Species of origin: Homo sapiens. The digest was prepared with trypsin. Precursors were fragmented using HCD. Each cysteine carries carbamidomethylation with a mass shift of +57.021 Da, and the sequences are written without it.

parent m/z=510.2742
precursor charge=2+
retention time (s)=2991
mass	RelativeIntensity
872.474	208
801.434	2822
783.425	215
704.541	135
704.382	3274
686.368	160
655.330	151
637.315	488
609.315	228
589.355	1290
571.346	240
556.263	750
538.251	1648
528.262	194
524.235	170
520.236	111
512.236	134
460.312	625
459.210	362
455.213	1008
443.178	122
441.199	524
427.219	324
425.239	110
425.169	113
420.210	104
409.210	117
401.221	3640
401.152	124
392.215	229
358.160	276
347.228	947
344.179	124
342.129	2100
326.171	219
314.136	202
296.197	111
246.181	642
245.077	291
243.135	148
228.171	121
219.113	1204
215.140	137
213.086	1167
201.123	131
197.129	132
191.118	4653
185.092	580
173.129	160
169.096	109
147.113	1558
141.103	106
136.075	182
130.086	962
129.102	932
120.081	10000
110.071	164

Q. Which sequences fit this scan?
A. FAPDELTVK - near certain, 99%

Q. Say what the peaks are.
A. 120.08: immonium F, 191.12: a2, 401.22: y7^2, 704.38: y6, 801.43: y7, 342.13: internal-PDE, 147.11: y1, 589.36: y5, 219.11: b2, 213.09: internal-PD, 455.21: internal-PDEL, 130.09: y1-NH3, 347.23: y3, 129.10: y1-H2O, 556.26: internal-PDELT, 246.18: y2, 460.31: y4, 185.09: internal-PD-CO, 459.21: internal-DELT, 245.08: internal-DE, 358.16: internal-DEL, 571.35: y5-H2O, 392.22: y7-H2O^2, 783.43: y7-H2O, 872.47: y8, 173.13: internal-TV-CO, 686.37: y6-H2O, 655.33: internal-PDELTV, 243.14: internal-EL, 215.14: internal-LT, 197.13: internal-LT-H2O, 201.12: internal-TV, 344.18: y6-NH3^2, 228.17: y2-H2O, 169.10: internal-AP, 141.10: internal-AP-CO

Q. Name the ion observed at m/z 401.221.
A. For m/z 401.221, the assignment is y7^2: the last 7 residues (PDELTVK), charge 2+.

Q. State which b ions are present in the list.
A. b2.

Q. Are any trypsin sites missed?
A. Zero missed sites.

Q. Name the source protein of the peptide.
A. Heat shock protein beta-1 (HSPB1, P04792), residues 104 to 112.